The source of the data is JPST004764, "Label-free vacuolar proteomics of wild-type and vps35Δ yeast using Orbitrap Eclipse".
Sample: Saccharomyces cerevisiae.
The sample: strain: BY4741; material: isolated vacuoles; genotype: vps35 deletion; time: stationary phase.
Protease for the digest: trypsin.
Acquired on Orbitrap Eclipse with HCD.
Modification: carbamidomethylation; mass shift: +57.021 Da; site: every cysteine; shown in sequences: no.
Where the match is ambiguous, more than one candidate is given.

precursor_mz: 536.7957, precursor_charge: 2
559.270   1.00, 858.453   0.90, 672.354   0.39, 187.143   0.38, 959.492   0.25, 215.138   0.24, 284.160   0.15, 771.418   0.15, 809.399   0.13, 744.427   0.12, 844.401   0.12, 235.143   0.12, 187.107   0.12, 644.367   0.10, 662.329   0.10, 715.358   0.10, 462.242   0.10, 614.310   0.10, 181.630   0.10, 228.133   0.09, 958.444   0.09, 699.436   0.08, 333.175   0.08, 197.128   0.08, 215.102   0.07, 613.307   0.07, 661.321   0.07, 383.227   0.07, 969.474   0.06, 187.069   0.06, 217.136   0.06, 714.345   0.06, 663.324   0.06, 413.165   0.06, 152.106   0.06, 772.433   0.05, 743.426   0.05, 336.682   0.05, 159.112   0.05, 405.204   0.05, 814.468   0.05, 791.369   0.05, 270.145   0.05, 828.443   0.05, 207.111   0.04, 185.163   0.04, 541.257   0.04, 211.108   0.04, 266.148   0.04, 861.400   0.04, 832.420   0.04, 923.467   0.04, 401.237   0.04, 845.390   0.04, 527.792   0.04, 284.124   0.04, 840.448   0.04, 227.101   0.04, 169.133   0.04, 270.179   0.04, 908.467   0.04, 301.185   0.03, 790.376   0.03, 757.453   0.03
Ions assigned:
159.11 SV-CO internal
187.07 EG internal
187.11 SV internal
187.14 a2
197.13 b2-H2O
215.14 b2
227.10 PE internal
284.12 PEG internal
284.16 b3-H2O
333.18 y3
336.68 y6 2+
383.23 b4-H2O
401.24 b4
413.17 PEGE internal
527.79 precursor-H2O 2+
541.26 y5-H2O
559.27 y5
672.35 y6
771.42 y7
840.45 y8-H2O
858.45 y8
908.47 b9-H2O
959.49 y9
Potential peptides:
  LTSVIPEGEK, probability 0.99
PTMs: none; Elemental formula: C47H81N11O17; Matched intensity: 61%; Bond coverage: 6 of 9; Protein's organism: Saccharomyces cerevisiae; Order taken from the database: P6-E7, G8-K10